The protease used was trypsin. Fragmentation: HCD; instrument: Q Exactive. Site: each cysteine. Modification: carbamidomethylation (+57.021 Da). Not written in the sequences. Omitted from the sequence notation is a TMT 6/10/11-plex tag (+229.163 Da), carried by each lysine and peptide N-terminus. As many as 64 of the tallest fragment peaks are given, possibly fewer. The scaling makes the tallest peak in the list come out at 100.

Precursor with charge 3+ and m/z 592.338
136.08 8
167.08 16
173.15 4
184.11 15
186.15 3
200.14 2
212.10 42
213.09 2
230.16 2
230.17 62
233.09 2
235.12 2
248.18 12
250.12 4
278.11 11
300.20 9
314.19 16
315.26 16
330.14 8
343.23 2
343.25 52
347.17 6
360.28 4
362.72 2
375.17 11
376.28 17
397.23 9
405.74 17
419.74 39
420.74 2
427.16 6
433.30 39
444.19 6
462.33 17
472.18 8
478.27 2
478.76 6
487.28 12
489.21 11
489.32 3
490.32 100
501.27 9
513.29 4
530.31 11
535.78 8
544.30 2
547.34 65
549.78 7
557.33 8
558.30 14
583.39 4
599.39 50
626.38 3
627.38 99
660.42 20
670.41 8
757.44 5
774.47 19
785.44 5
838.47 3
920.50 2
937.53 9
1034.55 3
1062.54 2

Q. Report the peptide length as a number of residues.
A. The peptide is 11 residues long.

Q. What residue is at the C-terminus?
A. Lysine, symbol K.

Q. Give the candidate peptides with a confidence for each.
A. LFHPNYNINGK [very high, 99%]

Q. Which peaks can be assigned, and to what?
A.
136.08  imm Y
184.11  internal PN-CO
212.10  internal PN
230.17  intact tag
235.12  internal HP
250.12  internal NY-CO
278.11  internal NY
314.19  b3^2+
315.26  a1
343.25  b1
362.72  b4^2+
375.17  internal PNY
376.28  y1
419.74  b5^2+
433.30  y2
462.33  a2
489.21  internal PNYN
490.32  b2
501.27  b6^2+
530.31  y3-NH3
547.34  y3
549.78  b7-NH3^2+
558.30  b7^2+
599.39  a3
627.38  b3
660.42  y4
757.44  y5-NH3
774.47  y5
838.47  b5
920.50  y6-NH3
937.53  y6
1034.55  y7-NH3

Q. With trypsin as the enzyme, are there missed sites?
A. No missed sites.

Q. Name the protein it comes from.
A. Complement factor B (CFB, P00751), residues 554 to 564.